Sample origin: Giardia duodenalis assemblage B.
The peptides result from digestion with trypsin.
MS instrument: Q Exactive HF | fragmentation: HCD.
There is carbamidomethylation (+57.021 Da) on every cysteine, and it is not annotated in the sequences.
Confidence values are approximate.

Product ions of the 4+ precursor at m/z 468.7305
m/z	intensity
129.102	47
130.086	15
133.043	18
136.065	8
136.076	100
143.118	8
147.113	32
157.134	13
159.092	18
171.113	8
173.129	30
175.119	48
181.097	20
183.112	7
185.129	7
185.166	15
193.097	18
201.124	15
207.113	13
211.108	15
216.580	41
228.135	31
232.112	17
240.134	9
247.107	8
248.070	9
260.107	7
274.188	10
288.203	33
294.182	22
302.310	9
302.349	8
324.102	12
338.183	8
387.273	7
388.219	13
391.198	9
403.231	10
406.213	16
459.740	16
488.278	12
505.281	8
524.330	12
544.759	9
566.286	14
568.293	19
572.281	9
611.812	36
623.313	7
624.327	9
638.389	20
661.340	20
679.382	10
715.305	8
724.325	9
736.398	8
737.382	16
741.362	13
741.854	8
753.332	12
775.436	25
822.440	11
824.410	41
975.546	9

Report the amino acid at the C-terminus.
Arginine (R).

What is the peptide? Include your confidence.
VQYCVSCSIHNHIVR
Confidence: 0.99
Other contenders: none in contention

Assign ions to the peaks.
133.04: immonium C(cam)
136.08: immonium Y
175.12: y1
211.11: b2-17
228.14: b2
274.19: y2
338.18: SIH internal
387.27: y3
388.22: y6(2+)
391.20: b3
488.28: y8(2+)
524.33: y4
568.29: y9(2+)
611.81: y10(2+)
661.34: y11(2+)
741.36: y12(2+)
775.44: y6
975.55: y8